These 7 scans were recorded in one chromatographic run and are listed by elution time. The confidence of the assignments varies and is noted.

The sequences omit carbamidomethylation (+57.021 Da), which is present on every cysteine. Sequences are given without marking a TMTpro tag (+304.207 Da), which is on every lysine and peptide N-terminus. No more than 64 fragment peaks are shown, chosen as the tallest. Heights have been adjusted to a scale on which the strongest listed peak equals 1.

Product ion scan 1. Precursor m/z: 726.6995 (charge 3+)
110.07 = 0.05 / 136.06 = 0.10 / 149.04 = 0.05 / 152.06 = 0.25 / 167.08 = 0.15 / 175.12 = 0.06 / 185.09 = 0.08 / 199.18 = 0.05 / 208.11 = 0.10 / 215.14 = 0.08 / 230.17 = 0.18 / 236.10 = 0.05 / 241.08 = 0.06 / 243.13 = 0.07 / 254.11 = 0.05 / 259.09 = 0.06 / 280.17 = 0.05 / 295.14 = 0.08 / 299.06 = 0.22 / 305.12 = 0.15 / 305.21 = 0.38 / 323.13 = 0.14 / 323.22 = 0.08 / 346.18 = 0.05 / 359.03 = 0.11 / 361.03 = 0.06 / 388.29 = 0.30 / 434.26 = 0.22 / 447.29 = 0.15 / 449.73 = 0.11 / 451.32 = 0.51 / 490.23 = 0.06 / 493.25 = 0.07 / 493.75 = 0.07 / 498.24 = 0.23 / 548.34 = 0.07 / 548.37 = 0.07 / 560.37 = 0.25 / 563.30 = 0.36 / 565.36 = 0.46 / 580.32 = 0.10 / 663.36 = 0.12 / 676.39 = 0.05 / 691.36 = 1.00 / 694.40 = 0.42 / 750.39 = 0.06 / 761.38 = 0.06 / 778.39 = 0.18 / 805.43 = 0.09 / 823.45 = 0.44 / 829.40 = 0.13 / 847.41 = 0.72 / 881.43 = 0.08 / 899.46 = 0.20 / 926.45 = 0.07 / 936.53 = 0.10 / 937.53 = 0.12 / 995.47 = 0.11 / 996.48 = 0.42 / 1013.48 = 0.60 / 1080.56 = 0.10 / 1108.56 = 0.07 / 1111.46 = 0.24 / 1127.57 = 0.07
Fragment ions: 451.32 = y1, 565.36 = y2, 694.40 = y3, 823.45 = y4, 936.53 = y5, 434.26 = b1, 563.30 = b2, 691.36 = b3, 778.39 = b4, 548.34 = y2-NH3, 676.39 = y3-H2O, 805.43 = y4-H2O, 847.41 = b5-H3PO4, 1111.46 = b7-H2O, 663.36 = a3, 750.39 = a4, 167.08 = int. PS-H2O, 185.09 = int. PS, 215.14 = int. LE-CO, 241.08 = int. EE-H2O, 243.13 = int. LE, 259.09 = int. EE, 305.21 = whole tag, 937.53 = y5 isotope
Hits:
  EEQSS(+79.97)PSLLEENK	98%
Mods: phosphorylation on S5; Chemical formula: C77[13C]14H151N18[15N]4O36P; Calculated mass: 2177.0750 Da; Backbone bonds with an ion: 9 of 12; From protein: AT-rich interactive domain-containing protein 4B (Arid4b, A2CG63); Residues: 752-764

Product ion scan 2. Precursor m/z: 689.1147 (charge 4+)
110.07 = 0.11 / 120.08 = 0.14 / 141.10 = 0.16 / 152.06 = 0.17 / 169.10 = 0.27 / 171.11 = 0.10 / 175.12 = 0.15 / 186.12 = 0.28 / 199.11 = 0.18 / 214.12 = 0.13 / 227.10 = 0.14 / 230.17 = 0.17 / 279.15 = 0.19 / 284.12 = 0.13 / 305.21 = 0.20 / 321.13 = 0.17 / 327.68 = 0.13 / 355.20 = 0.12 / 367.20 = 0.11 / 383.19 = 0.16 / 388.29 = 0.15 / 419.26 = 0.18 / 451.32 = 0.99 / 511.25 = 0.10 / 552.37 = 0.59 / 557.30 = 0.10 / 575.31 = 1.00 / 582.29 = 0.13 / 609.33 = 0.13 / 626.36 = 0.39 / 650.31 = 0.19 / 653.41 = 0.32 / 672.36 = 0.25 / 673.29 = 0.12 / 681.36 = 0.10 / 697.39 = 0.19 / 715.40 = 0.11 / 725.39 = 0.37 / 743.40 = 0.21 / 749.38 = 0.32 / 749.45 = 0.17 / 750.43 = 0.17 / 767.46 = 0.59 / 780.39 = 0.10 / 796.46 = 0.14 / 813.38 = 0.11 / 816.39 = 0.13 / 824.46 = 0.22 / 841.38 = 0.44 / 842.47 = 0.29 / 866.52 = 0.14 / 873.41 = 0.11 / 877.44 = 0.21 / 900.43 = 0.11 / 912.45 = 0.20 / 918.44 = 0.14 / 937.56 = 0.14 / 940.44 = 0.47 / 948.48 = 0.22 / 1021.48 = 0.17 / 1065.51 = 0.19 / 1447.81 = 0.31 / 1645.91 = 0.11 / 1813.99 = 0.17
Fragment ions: 451.32 = y1, 552.37 = y2, 653.41 = y3, 767.46 = y4, 866.52 = y5, 937.56 = y6, 1447.81 = y11, 1645.91 = y13, 1813.99 = y15, 419.26 = b1, 673.29 = b3, 841.38 = b5, 940.44 = b6, 749.45 = y4-H2O, 750.43 = y4-NH3, 715.40 = y11-H2O++, 575.31 = b3-H3PO4, 672.36 = b4-H3PO4, 743.40 = b5-H3PO4, 842.47 = b6-H3PO4, 813.38 = a5, 912.45 = a6, 141.10 = int. PA-CO, 169.10 = int. PA, 171.11 = int. AV, 186.12 = int. VN-CO, 199.11 = int. PT, 214.12 = int. VN, 227.10 = int. PE, 284.12 = int. PEG, 367.20 = int. PAPT, 383.19 = int. PEGV, 511.25 = int. PEGVQ, 582.29 = int. PEGVQA, 305.21 = whole tag
Hits:
  NSS(+79.97)PAVPAPTPEGVQAVNTTK	65%
  NS(+79.97)SPAVPAPTPEGVQAVNTTK	35%
The fragments leave the site open.
From protein: Treacle protein (Tcof1, O08784); Residues: 851-871

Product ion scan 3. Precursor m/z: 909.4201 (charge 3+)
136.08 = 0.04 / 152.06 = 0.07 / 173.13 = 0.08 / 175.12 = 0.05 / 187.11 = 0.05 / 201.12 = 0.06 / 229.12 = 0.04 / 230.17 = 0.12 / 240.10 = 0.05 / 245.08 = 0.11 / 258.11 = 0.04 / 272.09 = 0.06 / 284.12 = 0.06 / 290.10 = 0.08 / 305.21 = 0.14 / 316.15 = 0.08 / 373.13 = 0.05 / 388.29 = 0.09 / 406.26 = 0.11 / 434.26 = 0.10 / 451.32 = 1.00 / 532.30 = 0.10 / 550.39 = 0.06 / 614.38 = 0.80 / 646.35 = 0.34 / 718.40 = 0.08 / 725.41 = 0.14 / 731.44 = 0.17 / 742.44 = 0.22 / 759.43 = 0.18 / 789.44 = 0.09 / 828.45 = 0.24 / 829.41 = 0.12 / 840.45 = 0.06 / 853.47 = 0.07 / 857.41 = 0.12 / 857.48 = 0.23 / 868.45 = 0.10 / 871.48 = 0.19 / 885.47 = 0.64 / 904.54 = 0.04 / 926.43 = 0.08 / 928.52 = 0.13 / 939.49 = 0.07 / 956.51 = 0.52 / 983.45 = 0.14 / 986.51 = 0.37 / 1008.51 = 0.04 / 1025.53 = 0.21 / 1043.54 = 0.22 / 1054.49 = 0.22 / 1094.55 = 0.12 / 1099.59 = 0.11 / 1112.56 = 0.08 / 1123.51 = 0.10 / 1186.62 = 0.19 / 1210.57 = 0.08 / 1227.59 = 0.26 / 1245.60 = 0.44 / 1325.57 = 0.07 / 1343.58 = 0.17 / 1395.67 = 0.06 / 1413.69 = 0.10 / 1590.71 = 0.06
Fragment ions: 451.32 = y1, 614.38 = y2, 742.44 = y3, 871.48 = y4, 986.51 = y5, 1099.59 = y6, 1186.62 = y7, 406.26 = b1, 857.41 = b5, 725.41 = y3-NH3, 853.47 = y4-H2O, 532.30 = b3-H3PO4, 646.35 = b4-H3PO4, 759.43 = b5-H3PO4, 926.43 = b6-H3PO4, 983.45 = b7-H3PO4, 1054.49 = b8-H3PO4, 1343.58 = b11-H3PO4, 829.41 = a5, 173.13 = int. SL-CO, 187.11 = int. VS, 201.12 = int. SL, 229.12 = int. LD, 240.10 = int. EQ-H2O, 245.08 = int. DE, 258.11 = int. EQ, 272.09 = int. SSD-H2O, 290.10 = int. SSD, 316.15 = int. SLD, 373.13 = int. DEQ, 136.08 = imm Y, 305.21 = whole tag
Hits:
  TGS(+79.97)NIS(+79.97)GASSDVSLDEQYK	98%
Mods: phosphorylation on S3 and phosphorylation on S6; Chemical formula: C96[13C]14H180N24[15N]4O47P2; Calculated mass: 2725.2382 Da; Backbone bonds with an ion: 9 of 18; From protein: Oxysterol-binding protein 1 (Osbp, Q3B7Z2); Residues: 375-393

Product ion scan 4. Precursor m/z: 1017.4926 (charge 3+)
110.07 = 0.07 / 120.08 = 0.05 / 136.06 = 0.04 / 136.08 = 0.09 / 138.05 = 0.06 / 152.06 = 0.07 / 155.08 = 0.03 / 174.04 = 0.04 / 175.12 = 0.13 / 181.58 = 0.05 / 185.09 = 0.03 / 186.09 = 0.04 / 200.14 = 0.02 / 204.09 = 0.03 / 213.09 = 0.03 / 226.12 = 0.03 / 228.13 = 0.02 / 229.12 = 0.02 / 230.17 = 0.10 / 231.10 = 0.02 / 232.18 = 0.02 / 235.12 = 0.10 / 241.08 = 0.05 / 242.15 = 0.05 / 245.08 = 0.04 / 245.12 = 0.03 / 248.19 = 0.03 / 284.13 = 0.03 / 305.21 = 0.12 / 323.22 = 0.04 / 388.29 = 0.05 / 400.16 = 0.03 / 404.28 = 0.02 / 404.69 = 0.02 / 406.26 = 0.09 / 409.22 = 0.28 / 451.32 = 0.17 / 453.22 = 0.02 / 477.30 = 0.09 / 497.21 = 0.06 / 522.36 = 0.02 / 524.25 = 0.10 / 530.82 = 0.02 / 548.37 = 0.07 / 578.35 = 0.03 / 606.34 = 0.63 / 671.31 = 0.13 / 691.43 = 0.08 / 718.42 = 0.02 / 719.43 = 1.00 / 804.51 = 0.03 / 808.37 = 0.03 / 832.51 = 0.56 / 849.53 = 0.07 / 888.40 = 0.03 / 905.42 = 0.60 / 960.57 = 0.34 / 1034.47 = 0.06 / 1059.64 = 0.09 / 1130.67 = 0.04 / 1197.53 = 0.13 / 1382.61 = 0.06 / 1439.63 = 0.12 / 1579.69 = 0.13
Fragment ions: 175.12 = y1, 409.22 = y3, 524.25 = y4, 671.31 = y5, 808.37 = y6, 404.69 = y6++, 905.42 = y7, 453.22 = y7++, 1034.47 = y8, 1197.53 = y9, 1382.61 = y11, 1439.63 = y12, 406.26 = b1, 477.30 = b2, 606.34 = b3, 719.43 = b4, 832.51 = b5, 960.57 = b6, 1059.64 = b7, 1130.67 = b8, 245.12 = y2-NH3, 888.40 = y7-NH3, 1579.69 = y14-CH4SO, 578.35 = a3, 691.43 = a4, 804.51 = a5, 186.09 = int. AN, 200.14 = int. QV-CO, 228.13 = int. QV, 235.12 = int. PH, 242.15 = int. LQ, 400.16 = int. HFD, 497.21 = int. PHFD, 110.07 = imm H, 120.08 = imm F, 136.08 = imm Y, 305.21 = whole tag
Hits:
  TAELLQVANYGM(+15.99)GGQYEPHFDFSR	99%
Mods: oxidation on M12; Chemical formula: C130[13C]7H201N33[15N]2O42S; Calculated mass: 3049.4565 Da; Backbone bonds with an ion: 18 of 23; From protein: Prolyl 4-hydroxylase subunit alpha-2 (P4ha2, Q60716); Residues: 414-437

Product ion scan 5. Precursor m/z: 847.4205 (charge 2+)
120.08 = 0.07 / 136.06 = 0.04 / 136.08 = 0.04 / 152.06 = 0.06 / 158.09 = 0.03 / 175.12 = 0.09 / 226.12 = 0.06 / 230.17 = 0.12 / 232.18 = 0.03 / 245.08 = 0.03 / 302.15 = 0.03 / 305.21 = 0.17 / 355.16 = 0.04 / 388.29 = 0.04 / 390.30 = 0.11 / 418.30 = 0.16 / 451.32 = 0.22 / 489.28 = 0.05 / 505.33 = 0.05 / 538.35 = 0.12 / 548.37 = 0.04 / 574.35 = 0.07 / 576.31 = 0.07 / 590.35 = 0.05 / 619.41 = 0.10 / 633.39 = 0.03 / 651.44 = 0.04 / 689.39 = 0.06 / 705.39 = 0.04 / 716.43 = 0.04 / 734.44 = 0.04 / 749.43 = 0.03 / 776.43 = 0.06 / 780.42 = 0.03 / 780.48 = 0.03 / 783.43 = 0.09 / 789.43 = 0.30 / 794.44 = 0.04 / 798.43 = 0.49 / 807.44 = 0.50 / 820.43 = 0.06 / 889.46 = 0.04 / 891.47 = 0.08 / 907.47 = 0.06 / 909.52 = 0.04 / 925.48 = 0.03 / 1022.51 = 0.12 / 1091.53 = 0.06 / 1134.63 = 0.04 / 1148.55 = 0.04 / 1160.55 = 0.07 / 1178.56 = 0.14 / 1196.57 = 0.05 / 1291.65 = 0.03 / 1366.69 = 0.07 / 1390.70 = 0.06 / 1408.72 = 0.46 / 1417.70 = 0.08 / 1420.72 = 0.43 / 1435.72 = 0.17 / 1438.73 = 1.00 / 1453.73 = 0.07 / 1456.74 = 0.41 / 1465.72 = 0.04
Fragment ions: 175.12 = y1, 489.28 = y5, 576.31 = y6, 689.39 = y7, 820.43 = y8, 891.47 = y9, 1022.51 = y10, 418.30 = b1, 505.33 = b2, 158.09 = y1-NH3, 302.15 = y3-NH3, 1091.53 = y11-H3PO4, 1178.56 = y12-H3PO4, 574.35 = b3-H3PO4, 705.39 = b4-H3PO4, 776.43 = b5-H3PO4, 907.47 = b6-H3PO4, 390.30 = a1, 798.43 = p-H3PO4++, 305.21 = whole tag
Hits:
  LSS(+79.97)MAMISGLSGR	99%
Mods: phosphorylation on S3; Chemical formula: C61[13C]7H122N17[15N]2O24PS2; Calculated mass: 1692.8265 Da; Backbone bonds with an ion: 9 of 12; From protein: Myosin light chain kinase, smooth muscle (Mylk, Q6PDN3); Residues: 1780-1792

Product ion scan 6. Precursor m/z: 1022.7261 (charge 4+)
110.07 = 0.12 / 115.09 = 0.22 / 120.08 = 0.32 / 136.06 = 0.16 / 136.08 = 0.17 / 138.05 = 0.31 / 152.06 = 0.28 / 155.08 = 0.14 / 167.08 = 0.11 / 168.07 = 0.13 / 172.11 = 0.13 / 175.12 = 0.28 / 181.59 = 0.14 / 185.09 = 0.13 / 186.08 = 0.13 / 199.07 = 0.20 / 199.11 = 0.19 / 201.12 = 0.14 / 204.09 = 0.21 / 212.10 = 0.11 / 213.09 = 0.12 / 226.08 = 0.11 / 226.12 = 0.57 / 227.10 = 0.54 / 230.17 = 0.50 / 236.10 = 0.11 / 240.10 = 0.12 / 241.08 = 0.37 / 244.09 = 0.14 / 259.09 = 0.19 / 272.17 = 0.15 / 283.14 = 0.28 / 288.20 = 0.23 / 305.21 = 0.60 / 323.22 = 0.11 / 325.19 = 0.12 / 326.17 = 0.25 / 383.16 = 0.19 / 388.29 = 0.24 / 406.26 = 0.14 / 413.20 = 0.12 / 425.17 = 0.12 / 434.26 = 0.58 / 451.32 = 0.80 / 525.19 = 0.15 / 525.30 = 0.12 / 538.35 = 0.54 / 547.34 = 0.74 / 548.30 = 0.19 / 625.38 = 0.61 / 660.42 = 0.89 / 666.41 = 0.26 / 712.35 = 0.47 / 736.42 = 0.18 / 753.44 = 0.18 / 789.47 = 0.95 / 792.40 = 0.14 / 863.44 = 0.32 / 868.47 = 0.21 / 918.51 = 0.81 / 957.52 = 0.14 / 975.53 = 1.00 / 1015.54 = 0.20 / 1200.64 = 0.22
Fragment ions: 451.32 = y1, 538.35 = y2, 625.38 = y3, 753.44 = y4, 868.47 = y5, 1015.54 = y6, 434.26 = b1, 547.34 = b2, 660.42 = b3, 789.47 = b4, 918.51 = b5, 975.53 = b6, 1200.64 = b8, 736.42 = y4-NH3, 957.52 = b6-H2O, 406.26 = a1, 155.08 = int. GP, 199.11 = int. EP-CO, 226.12 = int. PQ, 227.10 = int. EP, 241.08 = int. EE-H2O, 244.09 = int. DQ, 259.09 = int. EE, 283.14 = int. GPQ, 325.19 = int. PQV, 326.17 = int. PEV, 413.20 = int. PEVS, 120.08 = imm F, 305.21 = whole tag
Hits:
  ELLEEGPQVQPS(+79.97)S(+79.97)EPEVSSTQEDLFDQSSK	10%
  ELLEEGPQVQPS(+79.97)SEPEVS(+79.97)STQEDLFDQSSK	10%
  ELLEEGPQVQPSS(+79.97)EPEVS(+79.97)STQEDLFDQSSK	10%
  ELLEEGPQVQPS(+79.97)SEPEVSS(+79.97)TQEDLFDQSSK	10%
The fragments leave the site open.

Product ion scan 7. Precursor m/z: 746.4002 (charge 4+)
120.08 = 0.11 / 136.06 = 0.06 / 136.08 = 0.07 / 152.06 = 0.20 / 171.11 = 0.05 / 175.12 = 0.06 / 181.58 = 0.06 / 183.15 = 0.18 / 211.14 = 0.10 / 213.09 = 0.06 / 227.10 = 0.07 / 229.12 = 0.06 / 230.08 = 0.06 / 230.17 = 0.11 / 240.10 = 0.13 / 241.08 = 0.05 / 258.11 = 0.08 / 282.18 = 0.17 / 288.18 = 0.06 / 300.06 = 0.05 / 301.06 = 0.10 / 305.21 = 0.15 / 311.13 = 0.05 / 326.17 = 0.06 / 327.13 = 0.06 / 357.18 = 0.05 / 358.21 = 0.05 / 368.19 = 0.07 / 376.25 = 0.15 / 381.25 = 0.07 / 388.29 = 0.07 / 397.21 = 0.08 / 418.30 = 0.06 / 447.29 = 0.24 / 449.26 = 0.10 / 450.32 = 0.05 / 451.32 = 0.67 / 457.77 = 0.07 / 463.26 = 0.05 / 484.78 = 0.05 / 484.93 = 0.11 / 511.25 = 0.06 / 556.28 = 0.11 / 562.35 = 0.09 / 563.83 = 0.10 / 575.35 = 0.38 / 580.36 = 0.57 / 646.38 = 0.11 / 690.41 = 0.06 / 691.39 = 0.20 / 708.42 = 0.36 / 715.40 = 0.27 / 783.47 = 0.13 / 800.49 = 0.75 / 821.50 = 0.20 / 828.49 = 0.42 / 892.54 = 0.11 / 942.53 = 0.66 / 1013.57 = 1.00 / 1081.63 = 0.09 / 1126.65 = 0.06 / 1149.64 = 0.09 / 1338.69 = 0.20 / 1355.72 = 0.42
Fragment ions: 451.32 = y1, 580.36 = y2, 708.42 = y3, 821.50 = y4, 892.54 = y5, 1149.64 = y7, 376.25 = b1, 447.29 = b2, 575.35 = b3, 646.38 = b4, 562.35 = y2-H2O, 690.41 = y3-H2O, 691.39 = y3-NH3, 715.40 = b5-H3PO4, 828.49 = b6-H3PO4, 942.53 = b7-H3PO4, 1013.57 = b8-H3PO4, 1126.65 = b9-H3PO4, 1355.72 = b11-H3PO4, 171.11 = int. AV, 183.15 = int. PI-CO, 211.14 = int. PI, 213.09 = int. DP, 229.12 = int. VE, 230.08 = int. ND, 240.10 = int. EQ-H2O, 258.11 = int. EQ, 282.18 = int. PIA, 326.17 = int. DPI, 327.13 = int. NDP, 357.18 = int. VEQ, 381.25 = int. PIAV, 397.21 = int. DPIA, 305.21 = whole tag
Hits:
  AAQAS(+79.97)LNALNDPIAVEQALQEK	99%
Mods: phosphorylation on S5; Chemical formula: C114[13C]14H215N30[15N]4O44P; Calculated mass: 2981.5720 Da; Backbone bonds with an ion: 10 of 21; From protein: Utrophin (Utrn, E9Q6R7); Residues: 929-950

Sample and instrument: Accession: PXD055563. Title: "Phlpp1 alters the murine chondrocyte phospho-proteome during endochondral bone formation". Biological source: Mus musculus. Sample details: material: chondrocytes; extract: phosphopeptide enriched (Fe-NTA); fraction: 07. Protease for the digest: trypsin. The peptides were measured on Orbitrap Fusion Lumos.